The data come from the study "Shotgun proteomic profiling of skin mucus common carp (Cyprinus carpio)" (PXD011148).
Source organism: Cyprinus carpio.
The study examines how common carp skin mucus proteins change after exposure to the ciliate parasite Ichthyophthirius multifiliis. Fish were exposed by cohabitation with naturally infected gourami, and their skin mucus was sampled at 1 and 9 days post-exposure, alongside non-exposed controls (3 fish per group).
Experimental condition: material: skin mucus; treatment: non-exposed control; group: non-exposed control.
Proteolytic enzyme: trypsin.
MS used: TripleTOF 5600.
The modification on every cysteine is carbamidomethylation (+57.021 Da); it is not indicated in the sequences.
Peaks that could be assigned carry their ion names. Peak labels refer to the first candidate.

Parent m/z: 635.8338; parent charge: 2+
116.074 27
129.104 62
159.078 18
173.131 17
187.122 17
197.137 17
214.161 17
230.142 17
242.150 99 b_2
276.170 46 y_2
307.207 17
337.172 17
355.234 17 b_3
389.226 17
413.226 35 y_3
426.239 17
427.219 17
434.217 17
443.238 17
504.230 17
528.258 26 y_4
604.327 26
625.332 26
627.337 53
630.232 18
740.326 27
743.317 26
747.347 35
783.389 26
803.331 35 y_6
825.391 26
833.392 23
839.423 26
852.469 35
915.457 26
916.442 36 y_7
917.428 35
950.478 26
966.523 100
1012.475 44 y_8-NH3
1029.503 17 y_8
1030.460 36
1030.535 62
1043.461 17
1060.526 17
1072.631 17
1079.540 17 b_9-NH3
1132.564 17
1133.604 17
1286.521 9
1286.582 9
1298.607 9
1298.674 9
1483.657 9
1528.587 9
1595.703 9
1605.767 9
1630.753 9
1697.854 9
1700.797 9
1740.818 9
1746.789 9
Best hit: LQLLM[Oxidation]QDHTR [99%]
Modified residues: oxidation on M5
Elemental formula: C53H91N17O17S
Calculated mass: 1269.6500 Da
Share of listed intensity explained: 24%
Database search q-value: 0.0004
Residues the ladder does not order: L1-Q2, M5-Q6, T9-R10